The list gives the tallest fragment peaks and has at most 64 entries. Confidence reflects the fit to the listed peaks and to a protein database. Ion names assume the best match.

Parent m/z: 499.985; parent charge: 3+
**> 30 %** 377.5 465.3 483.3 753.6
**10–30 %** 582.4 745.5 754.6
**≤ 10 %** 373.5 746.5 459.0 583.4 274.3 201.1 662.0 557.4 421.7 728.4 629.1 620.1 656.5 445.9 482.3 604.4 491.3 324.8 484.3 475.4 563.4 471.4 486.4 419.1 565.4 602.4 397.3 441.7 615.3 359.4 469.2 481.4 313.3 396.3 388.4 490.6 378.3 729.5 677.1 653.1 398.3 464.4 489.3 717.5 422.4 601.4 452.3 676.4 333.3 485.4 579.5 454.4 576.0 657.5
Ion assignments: y4 486.4 | y5 557.4 | y6 656.5 | y7 753.6 | y7(2+) 377.5 | y8(2+) 459.0 | y12(2+) 629.1 | b6 582.4 | b7 745.5 | b7(2+) 373.5 | b9(2+) 471.4 | b11(2+) 563.4 | b7-NH3 728.4 | b6 M+1 583.4 | y6 M+1 657.5 | b7-NH3 M+1 729.5 | b7 M+1 746.5 | y7 M+1 754.6
Candidate: LQVAGLYPVAILIK [0.99]
Modified residues: none
Theoretical neutral mass: 1496.9330 Da
Backbone bonds with an ion: 7 of 13
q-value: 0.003
Precursor neutral mass: 1496.933 Da
Stretches of unproven order: L1-Q2, V3-L6, L12-K14

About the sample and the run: Organism: Magallana gigas. The sample: material: gill mitochondria; extract: phosphoprotein-enriched mitochondrial proteins. The peptides come from proteins digested with trypsin. Low-resolution MS/MS; allow 0.5 m/z on fragment masses.